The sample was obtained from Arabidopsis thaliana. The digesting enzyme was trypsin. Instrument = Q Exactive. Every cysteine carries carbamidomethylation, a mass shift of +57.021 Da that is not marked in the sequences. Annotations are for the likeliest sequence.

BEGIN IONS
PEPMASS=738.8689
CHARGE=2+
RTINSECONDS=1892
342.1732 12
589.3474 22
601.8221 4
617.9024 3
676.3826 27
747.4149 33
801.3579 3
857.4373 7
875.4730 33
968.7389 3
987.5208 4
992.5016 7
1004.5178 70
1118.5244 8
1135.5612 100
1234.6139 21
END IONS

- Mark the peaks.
  * 589.35 = y5
* 676.38 = y6
* 747.41 = y7
* 875.47 = y8
* 1004.52 = y9
* 1135.56 = y10
* 1234.61 = y11
* 342.17 = b4
* 801.36 = b8
* 1118.52 = y10-NH3

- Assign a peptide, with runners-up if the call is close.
  GGQVMEQASPVFAR (0.99)

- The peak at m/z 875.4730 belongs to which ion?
  You are looking at y8 at m/z 875.4730, which corresponds to the last 8 residues (QASPVFAR), charge 1+.

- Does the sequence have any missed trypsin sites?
  Missed sites: 0.

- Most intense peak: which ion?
  Assignment for m/z 1135.5612: y10, i.e. the last 10 residues (MEQASPVFAR), charge 1+.

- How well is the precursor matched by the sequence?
  The calculated value is m/z 738.8668, and the resulting error is +2.8 ppm.